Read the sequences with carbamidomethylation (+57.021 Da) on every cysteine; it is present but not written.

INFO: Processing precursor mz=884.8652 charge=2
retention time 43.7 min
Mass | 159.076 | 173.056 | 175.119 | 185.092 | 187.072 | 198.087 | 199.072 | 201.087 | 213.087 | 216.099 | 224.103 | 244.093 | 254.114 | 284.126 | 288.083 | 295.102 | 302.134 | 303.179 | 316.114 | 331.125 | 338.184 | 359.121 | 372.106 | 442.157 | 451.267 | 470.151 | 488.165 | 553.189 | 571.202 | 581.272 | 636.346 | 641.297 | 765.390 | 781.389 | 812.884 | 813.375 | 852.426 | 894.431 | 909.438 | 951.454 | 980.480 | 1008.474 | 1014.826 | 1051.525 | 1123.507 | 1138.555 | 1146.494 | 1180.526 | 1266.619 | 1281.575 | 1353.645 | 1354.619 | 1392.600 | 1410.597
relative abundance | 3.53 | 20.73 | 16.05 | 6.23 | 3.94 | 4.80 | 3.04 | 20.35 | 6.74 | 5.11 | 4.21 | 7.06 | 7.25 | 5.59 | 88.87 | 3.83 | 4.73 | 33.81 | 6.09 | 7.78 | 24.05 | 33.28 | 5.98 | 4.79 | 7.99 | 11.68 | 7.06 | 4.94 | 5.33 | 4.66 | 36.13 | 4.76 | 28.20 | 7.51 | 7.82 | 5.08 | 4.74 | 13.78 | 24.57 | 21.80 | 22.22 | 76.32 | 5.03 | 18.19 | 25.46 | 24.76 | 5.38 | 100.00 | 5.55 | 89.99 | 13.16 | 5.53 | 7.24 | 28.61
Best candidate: DGDAETGDGGEEGQLYR
Chance of being right: 99%
Formula: C70H105N21O33
Precursor error: -1.4 ppm
Backbone bonds with an ion: 14 of 16
Measured neutral mass: 1767.716 Da
Annotation: 159.076 = int. TG, 173.056 = b2, 175.119 = y1, 187.072 = int. DA, 201.087 = int. AE, 244.093 = int. GDA, 284.126 = int. AET-H2O, 288.083 = b3, 302.134 = int. AET, 316.114 = int. DAE, 331.125 = a4, 338.184 = y2, 359.121 = b4, 451.267 = y3, 470.151 = b5-H2O, 488.165 = b5, 571.202 = b6-H2O, 636.346 = y5, 641.297 = y12++, 765.390 = y6, 894.431 = y7, 951.454 = y8, 1008.474 = y9, 1123.507 = y10, 1180.526 = y11, 1281.575 = y12, 1392.600 = y13-H2O

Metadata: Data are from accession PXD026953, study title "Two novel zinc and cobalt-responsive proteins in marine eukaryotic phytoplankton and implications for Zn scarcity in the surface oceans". Conditions of this sample: organism: Thalassiosira pseudonana; strain: CCMP1335; material: whole cells; treatment: cobalt added (no zinc); time: log phase; medium: EDTA-buffered trace metal seawater medium. The peptides result from digestion with trypsin. The instrument in this experiment was Q Exactive.